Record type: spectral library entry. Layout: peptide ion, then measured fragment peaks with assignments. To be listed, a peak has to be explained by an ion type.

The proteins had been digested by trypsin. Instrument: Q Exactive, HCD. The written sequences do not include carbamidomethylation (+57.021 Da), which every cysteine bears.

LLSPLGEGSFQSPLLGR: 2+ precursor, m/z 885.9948
175.118=6 = y1
183.149=11 = PL-CO internal
185.091=5 = SP internal
199.180=13 = a2
211.143=8 = PL internal
227.174=15 = b2
232.140=19 = y2
280.164=5 = LSP-H2O internal
298.175=6 = LSP internal
314.206=8 = b3
345.223=6 = y3
397.206=7 = PLGE internal
555.359=21 = y5
587.302=5 = y11-NH3++
642.392=20 = y6
720.383=8 = y14-H2O++
729.388=100 = y14++
763.899=11 = y15-H2O++
770.450=11 = y7
772.903=45 = y15++
917.518=11 = y8
1004.553=10 = y9
1061.568=38 = y10
1190.611=13 = y11
1247.632=40 = y12
1360.715=9 = y13
1457.767=17 = y14
1544.802=8 = y15
Confidence in the match: highly likely

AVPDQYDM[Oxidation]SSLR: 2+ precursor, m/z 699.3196
101.071=4 = immonium Q
136.075=4 = immonium Y
143.117=16 = a2
171.112=6 = b2
175.118=10 = y1
185.091=4 = PD-CO internal
213.086=13 = PD internal
341.144=13 = PDQ internal
375.231=2 = y3
462.266=3 = y4
499.224=4 = y8-H2O++
504.207=2 = PDQY internal
508.226=2 = y8++
582.268=15 = y10-CH4SO++
605.260=5 = y10-H2O++
605.756=9 = y10-NH3++
609.301=5 = y5
614.266=100 = y10++
619.231=3 = PDQYD internal
690.311=2 = precursor-H2O++
724.326=10 = y6
823.397=4 = y7-CH4SO
887.388=12 = y7
951.450=3 = y8-CH4SO
998.414=2 = y8-NH3
1015.448=9 = y8
1066.469=3 = y9-CH4SO
1130.474=11 = y9
1227.523=12 = y10
Confidence in the match: almost certain

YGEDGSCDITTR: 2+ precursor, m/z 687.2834
102.055=11 = immonium E
136.075=100 = immonium Y
175.118=27 = y1
187.070=10 = GE internal
193.097=11 = a2
221.091=49 = b2
276.166=12 = y2
302.097=8 = GED internal
350.133=18 = b3
377.213=37 = y3
465.160=16 = b4
490.296=21 = y4
596.747=10 = y11-H2O++
605.322=17 = y5
678.274=17 = precursor-H2O++
765.352=30 = y6
852.383=24 = y7
909.405=57 = y8
1024.431=55 = y9
1153.475=14 = y10
1210.495=34 = y11
Confidence in the match: almost certain